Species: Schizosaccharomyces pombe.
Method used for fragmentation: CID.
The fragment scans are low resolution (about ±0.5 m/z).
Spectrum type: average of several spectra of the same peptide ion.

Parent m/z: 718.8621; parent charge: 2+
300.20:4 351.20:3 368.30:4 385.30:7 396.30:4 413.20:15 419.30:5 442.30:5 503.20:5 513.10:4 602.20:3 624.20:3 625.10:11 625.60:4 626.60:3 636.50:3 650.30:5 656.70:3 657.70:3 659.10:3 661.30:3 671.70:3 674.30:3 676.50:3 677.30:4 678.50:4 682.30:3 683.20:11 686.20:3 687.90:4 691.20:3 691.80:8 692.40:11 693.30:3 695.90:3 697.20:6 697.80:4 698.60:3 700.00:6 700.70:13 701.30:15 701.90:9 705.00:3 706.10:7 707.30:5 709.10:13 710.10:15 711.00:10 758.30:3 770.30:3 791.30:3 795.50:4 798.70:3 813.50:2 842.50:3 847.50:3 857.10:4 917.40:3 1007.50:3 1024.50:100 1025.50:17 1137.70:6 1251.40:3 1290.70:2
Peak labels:
503.20 y4
650.30 y5
813.50 y6
1024.50 y8
1137.70 y9
683.20 y11 2+
300.20 b3
413.20 b4
624.20 b6
1290.70 b11
1007.50 y8-NH3
396.30 b4-NH3
770.30 b7-NH3
917.40 b8-NH3
385.30 a4
710.10 parent-H2O 2+
1025.50 y8 isotope
Assignment: ANNLPNYFELNK
Match probability: 0.99
Modified residues: none | Formula: C65H97N17O20 | Theoretical neutral mass: 1435.7096 Da | Explained intensity: 47% | Organism: Schizosaccharomyces pombe | Order not fixed by the main ion series: P5-N6, E9-N11